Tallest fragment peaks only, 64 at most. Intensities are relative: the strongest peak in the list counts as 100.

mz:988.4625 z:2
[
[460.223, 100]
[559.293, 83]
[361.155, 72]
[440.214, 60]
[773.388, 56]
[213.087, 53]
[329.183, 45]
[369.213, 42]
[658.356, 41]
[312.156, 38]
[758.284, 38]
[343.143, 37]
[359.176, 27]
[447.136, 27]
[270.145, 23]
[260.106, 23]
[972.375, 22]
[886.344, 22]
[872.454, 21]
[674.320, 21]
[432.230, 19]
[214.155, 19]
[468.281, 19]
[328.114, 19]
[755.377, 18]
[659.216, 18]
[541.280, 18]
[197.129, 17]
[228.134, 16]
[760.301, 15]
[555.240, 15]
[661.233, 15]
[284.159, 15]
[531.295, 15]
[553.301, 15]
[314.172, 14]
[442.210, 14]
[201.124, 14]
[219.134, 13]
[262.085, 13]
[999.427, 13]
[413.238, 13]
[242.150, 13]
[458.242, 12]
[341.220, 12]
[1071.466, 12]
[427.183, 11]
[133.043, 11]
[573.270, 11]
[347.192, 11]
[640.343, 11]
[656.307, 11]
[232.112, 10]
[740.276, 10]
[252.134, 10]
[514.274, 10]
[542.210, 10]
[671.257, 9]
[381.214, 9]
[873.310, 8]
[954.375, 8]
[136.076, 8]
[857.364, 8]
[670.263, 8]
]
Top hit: VTC(+57.02)VVVDVSEDDPDVQIS
Confidence: near certain
Chemical formula: C82H134N20O34S; Calculated monoisotopic mass: 1974.9092 Da; Mass error: +0.6 ppm; Share of listed intensity explained: 60%; Cleavages seen: 9 of 17; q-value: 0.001; Observed mass: 1974.910 Da; Peptide ends: one end was not made by the enzyme; Residues the ladder does not order: V1-T2, S9-V15, I17-S18
Matched peaks: 133.043 = immonium C(cam), 201.124 = b2, 219.134 = y2, 312.156 = int. PDV, 314.172 = int. VVD, 328.114 = int. DDP, 329.183 = y3-H2O, 341.220 = int. VQI, 343.143 = b3-H2O, 347.192 = y3, 359.176 = int. C(+57.02)VV, 361.155 = b3, 413.238 = int. VVVD, 427.183 = int. DPDV, 432.230 = a4, 440.214 = int. PDVQ, 442.210 = b4-H2O, 447.136 = int. SEDD, 458.242 = int. C(+57.02)VVV, 460.223 = b4, 531.295 = a5, 541.280 = b5-H2O, 553.301 = int. PDVQI, 559.293 = b5, 640.343 = b6-H2O, 658.356 = b6, 755.377 = b7-H2O, 773.388 = b7, 872.454 = b8, 999.427 = y9-H2O

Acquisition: Proteins were digested with trypsin. Fragmentation was carried out by HCD, with Orbitrap Fusion Lumos as the instrument.